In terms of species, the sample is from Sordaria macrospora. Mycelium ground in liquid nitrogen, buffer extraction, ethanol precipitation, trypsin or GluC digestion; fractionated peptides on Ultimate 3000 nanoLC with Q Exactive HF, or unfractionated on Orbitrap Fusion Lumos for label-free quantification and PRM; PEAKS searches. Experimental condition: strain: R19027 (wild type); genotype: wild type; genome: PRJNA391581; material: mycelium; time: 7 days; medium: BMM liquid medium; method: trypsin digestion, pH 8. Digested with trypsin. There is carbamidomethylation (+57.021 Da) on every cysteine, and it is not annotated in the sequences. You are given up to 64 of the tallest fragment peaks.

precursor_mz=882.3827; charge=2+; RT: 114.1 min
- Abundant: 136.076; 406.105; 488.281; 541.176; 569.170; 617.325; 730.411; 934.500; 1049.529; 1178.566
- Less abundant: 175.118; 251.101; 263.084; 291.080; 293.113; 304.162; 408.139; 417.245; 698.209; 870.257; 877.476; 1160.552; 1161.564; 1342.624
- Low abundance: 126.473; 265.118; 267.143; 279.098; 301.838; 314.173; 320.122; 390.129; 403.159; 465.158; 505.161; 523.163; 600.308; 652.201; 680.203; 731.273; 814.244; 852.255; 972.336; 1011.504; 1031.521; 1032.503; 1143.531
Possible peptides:
#1 CFDYEDGFIEALER (0.99)
Calculated mass: 1762.7509 Da; Precursor mass error: -0.0 ppm; Cleavages seen: 10 of 13; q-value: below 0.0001
Fragment ions: y1 +R = 175.118 | y2 +E = 304.162 | y3 +L = 417.245 | y4 +A = 488.281 | y5 +E = 617.325 | y6 +I = 730.411 | y7 +F = 877.476 | y8 +G = 934.500 | y9 +D = 1049.529 | y10 +E = 1178.566 | y9-H2O = 1031.521 | y9-NH3 = 1032.503 | y10-H2O = 1160.552 | internal DY-CO = 251.101 | internal YE-CO = 265.118 | internal DY = 279.098 | internal YE = 293.113 | internal IEA = 314.173 | internal DGF = 320.122 | internal DYE-H2O = 390.129 | internal DYE = 408.139 | internal YEDG = 465.158 | internal DYED = 523.163 | immonium Y = 136.076